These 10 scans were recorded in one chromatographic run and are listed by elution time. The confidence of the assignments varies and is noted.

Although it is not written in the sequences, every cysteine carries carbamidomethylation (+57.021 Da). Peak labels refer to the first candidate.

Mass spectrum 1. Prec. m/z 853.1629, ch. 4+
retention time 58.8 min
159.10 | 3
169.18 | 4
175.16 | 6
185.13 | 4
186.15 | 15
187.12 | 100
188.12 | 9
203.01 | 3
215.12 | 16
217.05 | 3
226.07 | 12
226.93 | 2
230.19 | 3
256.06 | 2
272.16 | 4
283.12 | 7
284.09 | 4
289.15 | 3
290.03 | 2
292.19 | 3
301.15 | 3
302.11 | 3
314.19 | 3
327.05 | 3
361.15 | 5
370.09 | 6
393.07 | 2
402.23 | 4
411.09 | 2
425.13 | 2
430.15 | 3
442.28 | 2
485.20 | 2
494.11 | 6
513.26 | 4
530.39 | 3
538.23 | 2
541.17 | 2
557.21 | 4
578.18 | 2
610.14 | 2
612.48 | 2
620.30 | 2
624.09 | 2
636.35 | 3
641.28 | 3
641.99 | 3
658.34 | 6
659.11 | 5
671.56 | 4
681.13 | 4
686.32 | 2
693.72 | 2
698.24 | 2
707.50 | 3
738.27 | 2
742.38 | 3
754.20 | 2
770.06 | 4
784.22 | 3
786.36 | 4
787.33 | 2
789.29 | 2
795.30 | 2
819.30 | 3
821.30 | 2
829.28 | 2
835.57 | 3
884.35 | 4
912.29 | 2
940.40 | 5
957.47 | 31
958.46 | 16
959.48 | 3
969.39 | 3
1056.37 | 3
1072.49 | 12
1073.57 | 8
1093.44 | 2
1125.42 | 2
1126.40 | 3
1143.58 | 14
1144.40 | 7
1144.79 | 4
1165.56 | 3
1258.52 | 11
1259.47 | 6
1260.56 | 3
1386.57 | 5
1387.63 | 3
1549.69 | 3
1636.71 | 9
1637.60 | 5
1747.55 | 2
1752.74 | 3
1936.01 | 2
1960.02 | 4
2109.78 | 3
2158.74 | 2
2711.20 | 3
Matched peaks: 175.16 = y1 +R, 289.15 = y2 +N, 402.23 = y3 +I, 530.39 = y4 +Q, 658.34 = y5 +Q, 786.36 = y6 +K, 957.47 = y8 +GN, 1072.49 = y9 +N(+0.98), 1143.58 = y10 +A, 1258.52 = y11 +D, 1386.57 = y12 +K, 1549.69 = y13 +Y, 1636.71 = y14 +S, 969.39 = y17++ +GMI, 215.12 = b2 +TI, 314.19 = b3 +V, 686.32 = b13++, 272.16 = y2-NH3, 513.26 = y4-NH3, 641.28 = y5-NH3, 187.12 = a2, 787.33 = y6 M+1, 958.46 = y8 M+1, 1073.57 = y9 M+1, 1144.40 = y10 M+1, 1259.47 = y11 M+1, 1387.63 = y12 M+1, 1637.60 = y14 M+1
Leading candidate: TIVSDGKPQTDNDTGMISYKDAN(+0.98)GNKQQINR - 85%; or TIVSDGKPQTDNDTGMISYKDANGN(+0.98)KQQINR - 10%
Too few site-determining ions to place the modification firmly.
Cleavages seen: 17 of 30; Neutral mass: 3408.622 Da

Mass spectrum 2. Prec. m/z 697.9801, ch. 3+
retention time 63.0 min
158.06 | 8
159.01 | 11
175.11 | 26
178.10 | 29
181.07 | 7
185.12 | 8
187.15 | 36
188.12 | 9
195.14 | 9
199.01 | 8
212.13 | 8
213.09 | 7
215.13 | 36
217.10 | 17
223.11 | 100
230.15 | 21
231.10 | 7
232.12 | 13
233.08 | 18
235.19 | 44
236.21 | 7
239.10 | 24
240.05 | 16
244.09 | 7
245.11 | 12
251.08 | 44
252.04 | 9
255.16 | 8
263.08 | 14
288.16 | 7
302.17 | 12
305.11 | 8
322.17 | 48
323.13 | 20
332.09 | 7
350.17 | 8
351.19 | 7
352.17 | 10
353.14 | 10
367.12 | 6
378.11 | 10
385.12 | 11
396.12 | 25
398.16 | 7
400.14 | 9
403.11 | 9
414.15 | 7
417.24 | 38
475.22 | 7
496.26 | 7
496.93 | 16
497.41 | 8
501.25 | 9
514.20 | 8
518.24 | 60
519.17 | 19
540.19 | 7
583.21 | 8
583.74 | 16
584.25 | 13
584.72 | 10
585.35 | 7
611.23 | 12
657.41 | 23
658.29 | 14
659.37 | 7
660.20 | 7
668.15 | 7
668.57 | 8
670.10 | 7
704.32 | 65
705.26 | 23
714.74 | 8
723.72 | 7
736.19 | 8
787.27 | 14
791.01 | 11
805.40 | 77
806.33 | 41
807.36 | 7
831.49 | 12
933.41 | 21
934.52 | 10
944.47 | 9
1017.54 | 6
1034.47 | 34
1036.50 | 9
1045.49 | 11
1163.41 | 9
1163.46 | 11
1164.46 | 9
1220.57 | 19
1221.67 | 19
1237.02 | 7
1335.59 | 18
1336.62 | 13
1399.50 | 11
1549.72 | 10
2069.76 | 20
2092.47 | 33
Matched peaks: 175.11 = y1 +R, 232.12 = y2 +G, 181.07 = y3++ +Q, 417.24 = y4 +G, 518.24 = y5 +T, 704.32 = y6 +W, 805.40 = y7 +T, 403.11 = y7++, 933.41 = y8 +K, 1034.47 = y9 +T, 1163.46 = y10 +E, 1220.57 = y11 +G, 1335.59 = y12 +N(+0.98), 668.57 = y12++, 251.08 = b2 +YS, 414.15 = b3 +Y, 158.06 = y1-NH3, 215.13 = y2-NH3, 400.14 = y4-NH3, 501.25 = y5-NH3, 1017.54 = y9-NH3, 723.72 = y13-H2O++, 233.08 = b2-H2O, 396.12 = b3-H2O, 223.11 = a2, 611.23 = y11++ or b5-NH3, 159.01 = Imm-W, 519.17 = y5 M+1, 705.26 = y6 M+1, 806.33 = y7 M+1, 934.52 = y8 M+1, 1164.46 = y10 M+1, 1336.62 = y12 M+1
Leading candidate: YSYVDEN(+0.98)GETKTWTGQGR - 90%
Cleavages seen: 14 of 17; Neutral mass: 2090.918 Da

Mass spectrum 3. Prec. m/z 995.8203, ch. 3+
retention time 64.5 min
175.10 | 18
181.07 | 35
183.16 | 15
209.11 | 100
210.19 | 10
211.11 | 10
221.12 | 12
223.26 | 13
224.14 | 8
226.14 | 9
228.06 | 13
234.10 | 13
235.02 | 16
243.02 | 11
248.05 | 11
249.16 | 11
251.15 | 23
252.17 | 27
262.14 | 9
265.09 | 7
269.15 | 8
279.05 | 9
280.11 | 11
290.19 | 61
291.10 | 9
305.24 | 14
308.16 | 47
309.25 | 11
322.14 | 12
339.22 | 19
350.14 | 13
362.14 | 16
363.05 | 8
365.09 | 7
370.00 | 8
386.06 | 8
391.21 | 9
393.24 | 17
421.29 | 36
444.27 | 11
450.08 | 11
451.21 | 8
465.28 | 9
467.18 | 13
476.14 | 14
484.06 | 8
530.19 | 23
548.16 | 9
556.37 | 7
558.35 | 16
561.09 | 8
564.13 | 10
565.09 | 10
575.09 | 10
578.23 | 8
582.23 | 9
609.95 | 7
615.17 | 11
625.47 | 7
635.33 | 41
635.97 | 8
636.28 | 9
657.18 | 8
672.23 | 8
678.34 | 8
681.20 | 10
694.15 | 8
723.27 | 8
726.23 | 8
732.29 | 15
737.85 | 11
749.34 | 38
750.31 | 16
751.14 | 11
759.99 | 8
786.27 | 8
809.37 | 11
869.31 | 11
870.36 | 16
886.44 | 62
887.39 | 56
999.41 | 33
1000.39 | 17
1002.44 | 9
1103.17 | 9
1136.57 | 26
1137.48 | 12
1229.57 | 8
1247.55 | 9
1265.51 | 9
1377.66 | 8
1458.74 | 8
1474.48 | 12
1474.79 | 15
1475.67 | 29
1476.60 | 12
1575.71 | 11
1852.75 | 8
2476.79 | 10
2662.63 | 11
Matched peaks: 175.10 = y1 +R, 322.14 = y2 +F, 393.24 = y3 +A, 578.23 = y5 +QG, 635.33 = y6 +G, 749.34 = y7 +N, 886.44 = y8 +H, 999.41 = y9 +I, 1136.57 = y10 +H, 1377.66 = y12 +LQ, 1474.79 = y13 +P, 737.85 = y13++, 1575.71 = y14 +T, 209.11 = b2 +HA, 308.16 = b3 +V, 421.29 = b4 +I, 558.35 = b5 +H, 672.23 = b6 +N, 1002.44 = b9 +QSN(+0.98), 1247.55 = b12 +GST, 305.24 = y2-NH3, 732.29 = y7-NH3, 1229.57 = b12-H2O, 181.07 = a2, 280.11 = a3 or b5++, 870.36 = y15++ or b8-NH3, 750.31 = y7 M+1, 1000.39 = y9 M+1, 1137.48 = y10 M+1
Leading candidate: HAVIHNQSN(+0.98)GSTYTPLQHIHNGQGAFR - 85%
Cleavages seen: 19 of 26; Neutral mass: 2984.439 Da

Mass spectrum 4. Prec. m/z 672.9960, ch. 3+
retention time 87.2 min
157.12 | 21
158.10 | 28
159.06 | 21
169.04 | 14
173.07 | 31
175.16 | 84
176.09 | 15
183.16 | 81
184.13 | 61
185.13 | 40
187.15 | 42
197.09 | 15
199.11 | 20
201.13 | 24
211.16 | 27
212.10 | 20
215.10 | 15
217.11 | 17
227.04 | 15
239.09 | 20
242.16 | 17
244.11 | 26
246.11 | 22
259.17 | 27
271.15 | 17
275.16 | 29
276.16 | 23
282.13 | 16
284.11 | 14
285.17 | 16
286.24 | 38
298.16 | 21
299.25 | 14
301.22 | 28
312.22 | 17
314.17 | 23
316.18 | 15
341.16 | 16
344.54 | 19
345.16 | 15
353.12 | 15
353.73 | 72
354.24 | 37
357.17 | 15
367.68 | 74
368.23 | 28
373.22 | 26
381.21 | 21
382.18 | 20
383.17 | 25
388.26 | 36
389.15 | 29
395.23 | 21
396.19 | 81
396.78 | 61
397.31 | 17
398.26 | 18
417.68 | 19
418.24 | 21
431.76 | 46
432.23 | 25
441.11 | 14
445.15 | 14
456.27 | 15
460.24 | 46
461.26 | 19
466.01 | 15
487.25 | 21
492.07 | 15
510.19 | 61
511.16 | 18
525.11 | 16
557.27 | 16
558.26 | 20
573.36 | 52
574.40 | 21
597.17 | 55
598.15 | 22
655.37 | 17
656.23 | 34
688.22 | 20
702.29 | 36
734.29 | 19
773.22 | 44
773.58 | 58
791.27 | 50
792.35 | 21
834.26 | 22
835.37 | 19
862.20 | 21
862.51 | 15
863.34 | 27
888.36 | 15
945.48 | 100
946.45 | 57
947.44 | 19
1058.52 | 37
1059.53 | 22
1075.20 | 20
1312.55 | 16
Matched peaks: 175.16 = y1 +R, 276.16 = y2 +T, 460.24 = y4 +AL, 573.36 = y5 +I, 702.29 = y6 +E, 773.58 = y7 +A, 888.36 = y8 +D, 945.48 = y9 +G, 1058.52 = y10 +L, 395.23 = b4, 510.19 = b5 +D, 597.17 = b6 +S, 734.29 = b7 +H, 367.68 = b7++, 791.27 = b8 +G, 396.19 = b8++, 431.76 = b9++ +A, 158.10 = y1-NH3, 834.26 = a9, 157.12 = b2 or y1-H2O, 461.26 = y4 M+1, 511.16 = b5 M+1, 574.40 = y5 M+1, 598.15 = b6 M+1, 792.35 = b8 M+1, 946.45 = y9 M+1, 1059.53 = y10 M+1
Leading candidate: (+27.99)-AGTHDSHGAPLGDAEIALTR - 90%
Cleavages seen: 15 of 19; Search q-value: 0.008; Neutral mass: 2015.966 Da

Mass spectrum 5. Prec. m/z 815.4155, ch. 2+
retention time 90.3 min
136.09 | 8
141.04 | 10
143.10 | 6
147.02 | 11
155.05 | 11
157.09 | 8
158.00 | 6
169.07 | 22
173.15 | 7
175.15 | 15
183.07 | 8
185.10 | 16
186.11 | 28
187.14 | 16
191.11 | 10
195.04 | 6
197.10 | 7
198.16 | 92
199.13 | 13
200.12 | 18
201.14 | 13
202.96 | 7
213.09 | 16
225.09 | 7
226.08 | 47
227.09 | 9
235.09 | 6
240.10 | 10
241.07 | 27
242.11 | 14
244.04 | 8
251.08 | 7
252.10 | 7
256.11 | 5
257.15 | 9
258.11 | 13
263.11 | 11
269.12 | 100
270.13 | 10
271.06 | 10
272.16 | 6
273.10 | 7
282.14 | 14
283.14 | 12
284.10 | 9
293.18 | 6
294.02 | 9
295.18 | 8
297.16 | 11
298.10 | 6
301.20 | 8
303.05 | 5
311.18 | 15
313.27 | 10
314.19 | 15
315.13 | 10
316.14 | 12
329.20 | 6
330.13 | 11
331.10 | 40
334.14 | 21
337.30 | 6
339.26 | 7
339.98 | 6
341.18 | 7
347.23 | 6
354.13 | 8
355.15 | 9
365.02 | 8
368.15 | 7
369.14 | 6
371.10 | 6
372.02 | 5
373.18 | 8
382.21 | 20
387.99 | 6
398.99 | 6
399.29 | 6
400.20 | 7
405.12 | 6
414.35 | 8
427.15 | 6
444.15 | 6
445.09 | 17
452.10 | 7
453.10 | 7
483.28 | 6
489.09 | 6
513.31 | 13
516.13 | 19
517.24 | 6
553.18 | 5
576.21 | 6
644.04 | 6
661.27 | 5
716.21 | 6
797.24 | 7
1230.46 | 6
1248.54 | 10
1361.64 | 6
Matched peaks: 147.02 = y1 +K, 331.10 = y3 +PS, 516.13 = y5 +GK, 716.21 = y7 +AE, 1248.54 = y12, 1361.64 = y13 +I, 198.16 = b2 +(+43.01)-GP, 269.12 = b3 +A, 382.21 = b4 +I, 453.10 = b5 +A, 313.27 = y3-H2O, 314.19 = y3-NH3, 1230.46 = y12-H2O, 251.08 = b3-H2O, 241.07 = a3, 354.13 = a4, 553.18 = a6, 517.24 = y5 M+1
Leading candidate: (+43.01)-GPAIAQAFDAEGKPSK - 85%
Cleavages seen: 8 of 15; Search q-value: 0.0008; Neutral mass: 1628.816 Da

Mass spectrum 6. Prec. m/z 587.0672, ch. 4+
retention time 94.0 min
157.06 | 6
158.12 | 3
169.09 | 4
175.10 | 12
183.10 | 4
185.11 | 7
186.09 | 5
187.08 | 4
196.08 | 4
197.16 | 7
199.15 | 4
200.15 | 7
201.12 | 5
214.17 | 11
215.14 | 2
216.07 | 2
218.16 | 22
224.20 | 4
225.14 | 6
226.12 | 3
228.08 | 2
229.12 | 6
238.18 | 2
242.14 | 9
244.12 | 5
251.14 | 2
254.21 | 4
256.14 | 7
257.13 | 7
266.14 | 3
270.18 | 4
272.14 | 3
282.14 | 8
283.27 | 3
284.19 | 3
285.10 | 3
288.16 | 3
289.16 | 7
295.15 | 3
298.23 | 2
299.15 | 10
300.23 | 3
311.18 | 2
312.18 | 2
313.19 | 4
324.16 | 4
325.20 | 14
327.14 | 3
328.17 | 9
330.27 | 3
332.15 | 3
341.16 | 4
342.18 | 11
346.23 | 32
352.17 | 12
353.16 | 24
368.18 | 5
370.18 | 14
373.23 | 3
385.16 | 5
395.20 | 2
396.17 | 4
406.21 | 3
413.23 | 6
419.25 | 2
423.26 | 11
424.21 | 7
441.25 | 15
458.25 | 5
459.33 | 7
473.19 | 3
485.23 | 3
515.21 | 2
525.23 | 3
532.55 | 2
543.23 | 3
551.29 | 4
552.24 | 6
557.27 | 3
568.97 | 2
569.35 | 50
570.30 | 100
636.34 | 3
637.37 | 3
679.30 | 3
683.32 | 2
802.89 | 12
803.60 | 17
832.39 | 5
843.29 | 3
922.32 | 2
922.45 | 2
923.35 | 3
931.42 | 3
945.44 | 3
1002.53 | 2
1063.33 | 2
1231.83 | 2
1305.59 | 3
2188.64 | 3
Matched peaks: 175.10 = y1 +R, 288.16 = y2 +L, 385.16 = y3 +P, 413.23 = y7++, 1305.59 = y11, 802.89 = y14++ +PSD, 299.15 = b3 +(+43.01)-AAI, 370.18 = b4 +A, 485.23 = b5 +D, 157.06 = y1-H2O, 270.18 = y2-H2O, 368.18 = y3-NH3, 282.14 = b3-NH3, 352.17 = b4-H2O, 353.16 = b4-NH3, 342.18 = a4
Leading candidate: (+43.01)-AAIADGAKPSDLNRPGHVFPLR - 35%
Neutral mass: 2344.240 Da

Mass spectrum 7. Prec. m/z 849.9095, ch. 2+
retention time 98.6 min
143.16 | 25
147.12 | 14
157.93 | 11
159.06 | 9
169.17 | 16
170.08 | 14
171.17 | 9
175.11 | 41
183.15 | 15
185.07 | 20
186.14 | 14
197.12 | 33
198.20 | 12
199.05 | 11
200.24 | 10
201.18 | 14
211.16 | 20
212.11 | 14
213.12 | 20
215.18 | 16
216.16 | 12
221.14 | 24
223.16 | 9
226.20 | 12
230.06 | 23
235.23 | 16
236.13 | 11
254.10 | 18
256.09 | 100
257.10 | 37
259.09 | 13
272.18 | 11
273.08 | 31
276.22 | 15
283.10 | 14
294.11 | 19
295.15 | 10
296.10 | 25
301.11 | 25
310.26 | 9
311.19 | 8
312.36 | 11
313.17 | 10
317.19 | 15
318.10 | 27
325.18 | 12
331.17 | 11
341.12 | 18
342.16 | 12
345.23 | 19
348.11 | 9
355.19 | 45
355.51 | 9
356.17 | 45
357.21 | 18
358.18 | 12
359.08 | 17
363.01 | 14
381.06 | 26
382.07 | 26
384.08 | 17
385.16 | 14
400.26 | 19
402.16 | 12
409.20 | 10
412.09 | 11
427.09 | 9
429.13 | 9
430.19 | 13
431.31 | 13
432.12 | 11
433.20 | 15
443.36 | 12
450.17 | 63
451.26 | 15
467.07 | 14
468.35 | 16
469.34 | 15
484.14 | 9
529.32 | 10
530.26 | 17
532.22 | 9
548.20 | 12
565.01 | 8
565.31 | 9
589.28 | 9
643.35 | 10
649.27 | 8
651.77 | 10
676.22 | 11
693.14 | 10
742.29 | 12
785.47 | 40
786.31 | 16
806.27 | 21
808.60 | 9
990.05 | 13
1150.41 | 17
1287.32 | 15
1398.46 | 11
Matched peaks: 175.11 = y1 +R, 363.01 = y3 +GM, 450.17 = y4 +S, 565.31 = y5 +D, 693.14 = y6 +K, 806.27 = y7 +L, 468.35 = y8++ +E, 1150.41 = y10 +SQ, 1398.46 = y12 +TF, 301.11 = b3 +(+43.01)-SGI, 402.16 = b4 +T, 345.23 = y3-H2O, 433.20 = y4-NH3, 548.20 = y5-NH3, 283.10 = b3-H2O, 384.08 = b4-H2O, 273.08 = a3, 451.26 = y4 M+1
Leading candidate: (+43.01)-SGITFSQELKDSGMR - 85%
Cleavages seen: 10 of 14; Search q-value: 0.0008; Neutral mass: 1697.804 Da

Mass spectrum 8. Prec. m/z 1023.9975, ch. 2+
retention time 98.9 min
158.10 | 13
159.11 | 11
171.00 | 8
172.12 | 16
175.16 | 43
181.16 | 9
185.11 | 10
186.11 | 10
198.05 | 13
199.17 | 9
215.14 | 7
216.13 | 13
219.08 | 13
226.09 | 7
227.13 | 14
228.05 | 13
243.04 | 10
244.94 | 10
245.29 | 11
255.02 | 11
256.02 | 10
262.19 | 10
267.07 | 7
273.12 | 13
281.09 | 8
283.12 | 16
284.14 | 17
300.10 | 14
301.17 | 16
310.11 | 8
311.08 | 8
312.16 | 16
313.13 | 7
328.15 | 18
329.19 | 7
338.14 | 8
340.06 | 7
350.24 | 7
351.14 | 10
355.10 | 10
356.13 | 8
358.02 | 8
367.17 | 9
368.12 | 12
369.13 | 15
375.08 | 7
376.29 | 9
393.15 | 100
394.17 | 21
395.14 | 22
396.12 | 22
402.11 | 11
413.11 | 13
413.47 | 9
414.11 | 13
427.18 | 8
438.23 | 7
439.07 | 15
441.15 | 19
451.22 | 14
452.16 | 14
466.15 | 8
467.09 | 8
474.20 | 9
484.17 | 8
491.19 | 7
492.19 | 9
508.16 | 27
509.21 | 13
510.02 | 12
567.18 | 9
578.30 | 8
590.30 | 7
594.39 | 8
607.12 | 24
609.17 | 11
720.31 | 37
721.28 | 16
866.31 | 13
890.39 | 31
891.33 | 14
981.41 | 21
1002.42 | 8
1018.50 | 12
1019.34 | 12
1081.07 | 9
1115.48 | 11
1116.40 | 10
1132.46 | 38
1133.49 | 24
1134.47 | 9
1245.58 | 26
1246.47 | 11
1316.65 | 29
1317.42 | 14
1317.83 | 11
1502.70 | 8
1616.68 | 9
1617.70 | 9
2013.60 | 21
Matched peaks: 175.16 = y1 +R, 262.19 = y2 +S, 393.15 = y3 +M, 508.16 = y4 +D, 607.12 = y5 +V, 720.31 = y6 +I, 890.39 = y8 +GI, 1018.50 = y9 +Q, 1132.46 = y10 +N, 1245.58 = y11 +L, 1316.65 = y12 +A, 1616.68 = y15 +N(+0.98)GQ, 172.12 = b3 +GGG, 273.12 = b4 +T, 158.10 = y1-NH3, 375.08 = y3-H2O, 491.19 = y4-NH3, 590.30 = y5-NH3, 1115.48 = y10-NH3, 255.02 = b4-H2O, 312.16 = b5-H2O, 413.11 = b6-H2O, 394.17 = y3 M+1, 509.21 = y4 M+1, 721.28 = y6 M+1, 891.33 = y8 M+1, 1133.49 = y10 M+1, 1246.47 = y11 M+1, 1617.70 = y15 M+1
Leading candidate: GGGTGTN(+0.98)GQALNQGIIVDMSR - 70%; or GGGTGTNGQ(+0.98)ALNQGIIVDMSR - 15%; or GGGTGTNGQALN(+0.98)QGIIVDMSR - 5%
Too few site-determining ions to place the modification firmly.
Neutral mass: 2045.980 Da

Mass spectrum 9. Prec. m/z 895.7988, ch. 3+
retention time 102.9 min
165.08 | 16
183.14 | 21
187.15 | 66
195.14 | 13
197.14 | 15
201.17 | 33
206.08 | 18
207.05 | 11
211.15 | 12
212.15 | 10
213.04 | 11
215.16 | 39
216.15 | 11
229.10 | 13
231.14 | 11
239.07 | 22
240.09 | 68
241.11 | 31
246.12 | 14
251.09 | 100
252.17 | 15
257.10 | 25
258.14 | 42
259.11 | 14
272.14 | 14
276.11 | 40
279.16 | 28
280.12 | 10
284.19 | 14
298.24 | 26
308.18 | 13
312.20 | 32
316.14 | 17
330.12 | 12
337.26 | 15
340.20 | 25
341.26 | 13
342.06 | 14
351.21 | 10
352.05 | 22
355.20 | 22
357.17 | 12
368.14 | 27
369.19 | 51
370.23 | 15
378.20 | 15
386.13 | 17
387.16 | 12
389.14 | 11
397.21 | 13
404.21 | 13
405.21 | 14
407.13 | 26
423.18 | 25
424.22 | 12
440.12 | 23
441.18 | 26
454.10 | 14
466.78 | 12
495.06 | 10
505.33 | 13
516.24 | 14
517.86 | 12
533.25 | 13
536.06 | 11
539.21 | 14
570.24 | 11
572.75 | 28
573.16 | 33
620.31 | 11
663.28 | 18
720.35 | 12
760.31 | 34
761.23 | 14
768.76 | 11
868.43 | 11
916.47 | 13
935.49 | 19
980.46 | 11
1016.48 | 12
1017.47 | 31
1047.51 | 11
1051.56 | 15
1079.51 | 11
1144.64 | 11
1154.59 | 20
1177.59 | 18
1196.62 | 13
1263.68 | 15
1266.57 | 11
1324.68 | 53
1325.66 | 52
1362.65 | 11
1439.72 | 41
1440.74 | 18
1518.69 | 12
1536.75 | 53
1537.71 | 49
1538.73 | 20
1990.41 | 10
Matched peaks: 246.12 = y2 +VK, 197.14 = y3++ +F, 663.28 = y6 +AAQ, 760.31 = y7 +P, 916.47 = y8 +R, 1017.47 = y9 +T, 1154.59 = y10 +H, 1324.68 = y12 +GL, 1439.72 = y13 +N(+0.98), 720.35 = y13++, 1536.75 = y14 +P, 768.76 = y14++, 279.16 = b2 +MF, 407.13 = b3 +Q, 1047.51 = b19++, 229.10 = y2-NH3, 389.14 = b3-H2O, 251.09 = a2, 761.23 = y7 M+1, 1325.66 = y12 M+1, 1440.74 = y13 M+1, 1537.71 = y14 M+1
Leading candidate: MFQQEVTITAPN(+0.98)GLHTRPAAQFVK - 98%
Cleavages seen: 13 of 23; Neutral mass: 2684.375 Da

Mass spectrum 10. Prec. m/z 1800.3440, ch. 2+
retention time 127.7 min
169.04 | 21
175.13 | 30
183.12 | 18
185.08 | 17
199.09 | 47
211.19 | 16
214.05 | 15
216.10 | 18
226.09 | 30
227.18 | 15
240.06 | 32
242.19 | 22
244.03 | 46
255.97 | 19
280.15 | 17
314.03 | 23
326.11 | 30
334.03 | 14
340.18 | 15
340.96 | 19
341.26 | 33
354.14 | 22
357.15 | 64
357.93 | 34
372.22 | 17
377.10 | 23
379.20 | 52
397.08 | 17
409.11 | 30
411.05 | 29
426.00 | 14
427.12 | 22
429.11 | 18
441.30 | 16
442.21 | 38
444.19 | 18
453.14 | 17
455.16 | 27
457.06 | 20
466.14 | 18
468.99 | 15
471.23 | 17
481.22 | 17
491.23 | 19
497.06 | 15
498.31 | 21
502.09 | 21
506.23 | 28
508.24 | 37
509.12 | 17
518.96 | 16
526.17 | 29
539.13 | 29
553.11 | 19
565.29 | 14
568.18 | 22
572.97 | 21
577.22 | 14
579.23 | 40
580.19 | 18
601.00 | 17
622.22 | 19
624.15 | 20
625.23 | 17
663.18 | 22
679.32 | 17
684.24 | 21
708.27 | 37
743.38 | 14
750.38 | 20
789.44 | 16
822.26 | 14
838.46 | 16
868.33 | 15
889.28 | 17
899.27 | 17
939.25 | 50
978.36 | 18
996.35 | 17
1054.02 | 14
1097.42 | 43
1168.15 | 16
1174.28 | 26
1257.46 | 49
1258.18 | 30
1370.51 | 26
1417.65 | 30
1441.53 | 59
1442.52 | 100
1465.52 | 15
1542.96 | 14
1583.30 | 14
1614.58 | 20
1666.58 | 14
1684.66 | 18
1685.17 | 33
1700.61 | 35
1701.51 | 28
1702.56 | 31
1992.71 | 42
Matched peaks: 175.13 = y1 +R, 379.20 = y3 +GF, 508.24 = y4 +E, 579.23 = y5 +A, 708.27 = y6 +E, 868.33 = y7 +C, 996.35 = y8 +Q, 1097.42 = y9 +T, 1257.46 = y10 +C, 1370.51 = y11 +L, 1441.53 = y12 +A, 1700.61 = y15 +SGD, 341.26 = b3 +IIN, 838.46 = b8, 978.36 = y8-H2O, 453.14 = b4-NH3, 565.29 = b5-H2O, 750.38 = b7-NH3, 199.09 = a2, 442.21 = a4, 509.12 = y4 M+1, 580.19 = y5 M+1, 1701.51 = y15 M+1
Leading candidate: IINEISPAANTALEGLYQSGDALCTQCEAEGFR isolated at M+1 - 95%
Cleavages seen: 14 of 32; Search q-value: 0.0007; Neutral mass: 3598.673 Da (M+1 peak)

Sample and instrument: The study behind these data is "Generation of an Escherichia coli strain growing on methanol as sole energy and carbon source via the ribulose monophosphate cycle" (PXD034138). The material is from Escherichia coli. Conditions of this sample: material: cells. The digesting enzyme was trypsin. MS/MS acquired on Orbitrap Fusion Lumos. Fragment masses are of low resolution, good to about 0.5 m/z.